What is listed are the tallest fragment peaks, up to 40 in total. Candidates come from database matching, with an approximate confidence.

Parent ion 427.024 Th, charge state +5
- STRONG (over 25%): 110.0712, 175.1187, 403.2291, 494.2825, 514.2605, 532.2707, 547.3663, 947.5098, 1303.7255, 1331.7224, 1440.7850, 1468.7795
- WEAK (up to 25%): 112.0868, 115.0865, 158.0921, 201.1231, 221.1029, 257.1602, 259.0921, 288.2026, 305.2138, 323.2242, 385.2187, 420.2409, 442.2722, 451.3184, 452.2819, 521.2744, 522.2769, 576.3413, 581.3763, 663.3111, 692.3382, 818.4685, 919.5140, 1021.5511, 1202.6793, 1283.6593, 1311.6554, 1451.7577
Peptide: [+304.2071]-DRLEEVREHMEEVR (99%)
Modified residues: a TMTpro tag on the N-terminus
Theoretical neutral mass: 2130.0812 Da
Intensity explained: 76%
Backbone bonds with an ion: 10 of 13
Protein: Apolipoprotein E (Apoe, P08226)
Organism: Mus musculus
Measured neutral mass: 2130.084 Da
Stretches of unproven order: L3-E4, V6-R7, E12-V13
Peak assignments: 110.0712 [imm H], 112.0868 [imm R-17], 158.0921 [y1-17], 175.1187 [y1], 257.1602 [y2-17], 259.0921 [int EE], 305.2138 [whole tag], 385.2187 [y3-18], 403.2291 [y3], 420.2409 [b1], 514.2605 [y4-18], 522.2769 [int VREH], 532.2707 [y4], 576.3413 [b2], 663.3111 [y5], 818.4685 [b4], 919.5140 [a5], 947.5098 [b5], 1202.6793 [b7], 1303.7255 [a8], 1331.7224 [b8], 1440.7850 [a9], 1451.7577 [b9-17], 1468.7795 [b9]

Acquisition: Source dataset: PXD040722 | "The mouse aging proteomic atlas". Biological source: Mus musculus. Conditions of this sample: strain: C57BL/6J; genotype: wild type; mixed in run: ages 6, 15, 24 and 30 months. enzyme=trypsin. Recorded on Orbitrap Fusion Lumos.